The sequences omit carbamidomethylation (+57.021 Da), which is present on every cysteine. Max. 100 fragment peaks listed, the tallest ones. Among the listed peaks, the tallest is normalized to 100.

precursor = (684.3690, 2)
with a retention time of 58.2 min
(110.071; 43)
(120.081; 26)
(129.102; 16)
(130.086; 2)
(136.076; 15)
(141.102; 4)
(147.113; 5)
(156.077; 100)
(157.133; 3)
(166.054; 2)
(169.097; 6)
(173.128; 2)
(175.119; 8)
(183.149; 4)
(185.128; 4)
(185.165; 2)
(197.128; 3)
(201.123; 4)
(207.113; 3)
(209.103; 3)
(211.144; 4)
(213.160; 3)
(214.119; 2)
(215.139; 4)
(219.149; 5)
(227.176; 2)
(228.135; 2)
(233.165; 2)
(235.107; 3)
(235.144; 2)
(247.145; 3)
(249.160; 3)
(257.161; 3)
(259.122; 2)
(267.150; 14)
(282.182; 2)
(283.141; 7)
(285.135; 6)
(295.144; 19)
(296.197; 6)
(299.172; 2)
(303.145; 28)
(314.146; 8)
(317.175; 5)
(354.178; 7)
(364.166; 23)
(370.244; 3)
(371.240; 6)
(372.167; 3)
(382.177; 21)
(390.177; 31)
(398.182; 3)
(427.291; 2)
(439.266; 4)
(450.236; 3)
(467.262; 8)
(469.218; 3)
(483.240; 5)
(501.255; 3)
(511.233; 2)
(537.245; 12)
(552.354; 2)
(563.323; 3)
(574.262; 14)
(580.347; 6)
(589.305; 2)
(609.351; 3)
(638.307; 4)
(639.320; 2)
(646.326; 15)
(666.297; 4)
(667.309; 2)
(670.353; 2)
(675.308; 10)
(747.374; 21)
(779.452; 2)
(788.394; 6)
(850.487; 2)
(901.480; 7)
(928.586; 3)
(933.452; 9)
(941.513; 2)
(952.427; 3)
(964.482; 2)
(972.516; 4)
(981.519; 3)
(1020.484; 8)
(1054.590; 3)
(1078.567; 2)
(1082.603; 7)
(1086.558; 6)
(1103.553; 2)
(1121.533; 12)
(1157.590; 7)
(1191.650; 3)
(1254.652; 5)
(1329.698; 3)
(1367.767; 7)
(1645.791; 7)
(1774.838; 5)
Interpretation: IPANALITPYHAS
Match confidence: very strong, 99%
Precursor error: -0.8 ppm; Cleavages seen: 10 of 12; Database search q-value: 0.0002; Measured neutral mass: 1366.723 Da
What each peak is:
mz,ion
110.071,immonium H
136.076,immonium Y
183.149,a2
211.144,b2
282.182,b3
283.141,int PAN
299.172,int NAL
314.146,y3
354.178,int PANA
372.167,int YHA
398.182,int PYH
439.266,a5
450.236,b5-17
467.262,b5
469.218,int PYHA
552.354,a6
563.323,b6-17
574.262,y5
580.347,b6
675.308,y6
788.394,y7
901.480,y8
972.516,y9
1054.590,b10
1086.558,y10
1157.590,y11
1191.650,b11
1254.652,y12

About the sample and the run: The proteins had been digested by trypsin. The instrument in this experiment was Orbitrap Exploris 480.